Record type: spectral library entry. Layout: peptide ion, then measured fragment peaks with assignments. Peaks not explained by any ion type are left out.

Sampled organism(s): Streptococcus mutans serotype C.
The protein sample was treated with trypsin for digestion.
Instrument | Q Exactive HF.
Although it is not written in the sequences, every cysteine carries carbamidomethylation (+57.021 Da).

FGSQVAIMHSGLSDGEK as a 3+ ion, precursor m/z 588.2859
129.10|82% "y(1)-18"
130.09|15% "y(1)-17"
147.11|24% "y(1)"
177.10|55% "a(2)"
205.10|66% "b(2)"
216.10|56% "SQ internal"
315.16|15% "y(3)-18"
333.18|68% "y(3)"
535.24|17% "y(5)"
622.80|19% "y(12)^2"
705.34|72% "y(7)"
792.37|100% "y(8)"
929.43|73% "y(9)"
1060.47|56% "y(10)"
1173.56|17% "y(11)"
1244.58|28% "y(12)"
P(correct): 99%

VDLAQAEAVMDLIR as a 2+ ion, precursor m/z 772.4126
157.13|6% "LA-28 internal"
175.12|22% "y(1)"
185.13|16% "LA internal"
187.11|7% "a(2)"
200.10|16% "AQ internal"
201.12|8% "DL-28 internal"
215.10|35% "b(2)"
229.12|22% "DL internal"
272.12|5% "AEA internal"
300.16|7% "DLA internal"
313.19|6% "LAQ internal"
328.19|48% "b(3)"
399.22|15% "b(4)"
401.28|37% "y(3)"
516.31|5% "y(4)"
647.35|32% "y(5)"
729.39|16% "y(6)-17"
746.42|26% "y(6)"
817.46|65% "y(7)"
946.50|71% "y(8)"
1017.54|100% "y(9)"
1127.58|5% "y(10)-18"
1128.57|22% "y(10)-17"
1145.59|54% "y(10)"
1216.63|28% "y(11)"
P(correct): 99%